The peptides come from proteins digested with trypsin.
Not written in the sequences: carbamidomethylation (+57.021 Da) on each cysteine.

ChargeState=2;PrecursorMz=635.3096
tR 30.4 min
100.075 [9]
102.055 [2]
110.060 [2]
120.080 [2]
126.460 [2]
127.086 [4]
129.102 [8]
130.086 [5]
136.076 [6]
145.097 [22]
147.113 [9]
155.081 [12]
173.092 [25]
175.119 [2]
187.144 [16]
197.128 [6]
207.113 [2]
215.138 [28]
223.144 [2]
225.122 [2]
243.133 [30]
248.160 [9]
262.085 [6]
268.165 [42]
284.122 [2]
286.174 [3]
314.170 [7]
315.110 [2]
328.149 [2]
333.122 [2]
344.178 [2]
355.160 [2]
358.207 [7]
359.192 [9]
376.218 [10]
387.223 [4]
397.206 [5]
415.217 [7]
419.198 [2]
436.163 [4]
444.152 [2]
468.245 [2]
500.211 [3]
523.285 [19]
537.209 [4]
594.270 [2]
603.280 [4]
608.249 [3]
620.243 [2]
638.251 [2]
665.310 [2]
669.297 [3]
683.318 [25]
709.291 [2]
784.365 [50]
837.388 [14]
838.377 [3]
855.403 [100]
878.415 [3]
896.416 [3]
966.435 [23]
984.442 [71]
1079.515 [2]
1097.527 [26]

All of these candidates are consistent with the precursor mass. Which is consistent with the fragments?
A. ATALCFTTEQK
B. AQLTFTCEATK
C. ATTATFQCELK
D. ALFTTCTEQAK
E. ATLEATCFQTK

Selected: E, ATLEATCFQTK.

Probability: 0.99
Fragment assignments:
- 147.11: y1
- 248.16: y2
- 376.22: y3
- 523.29: y4
- 683.32: y5
- 784.37: y6
- 855.40: y7
- 984.44: y8
- 1097.53: y9
- 173.09: b2
- 286.17: b3
- 415.22: b4
- 129.10: y1-H2O
- 130.09: y1-NH3
- 358.21: y3-H2O
- 359.19: y3-NH3
- 665.31: y5-H2O
- 837.39: y7-H2O
- 838.38: y7-NH3
- 419.20: y7-H2O++
- 966.44: y8-H2O
- 1079.52: y9-H2O
- 155.08: b2-H2O
- 268.17: b3-H2O
- 397.21: b4-H2O
- 468.25: b5-H2O
- 145.10: a2
- 387.22: a4
- 187.14: int. TL-CO
- 197.13: int. TL-H2O
- 215.14: int. TL
- 225.12: int. LE-H2O
- 243.13: int. LE
- 262.09: int. TC
- 314.17: int. LEA
- 315.11: int. ATC-H2O
- 333.12: int. ATC
- 344.18: int. TLE
- 436.16: int. CFQ
- 537.21: int. TCFQ
- 102.06: immonium E
- 120.08: immonium F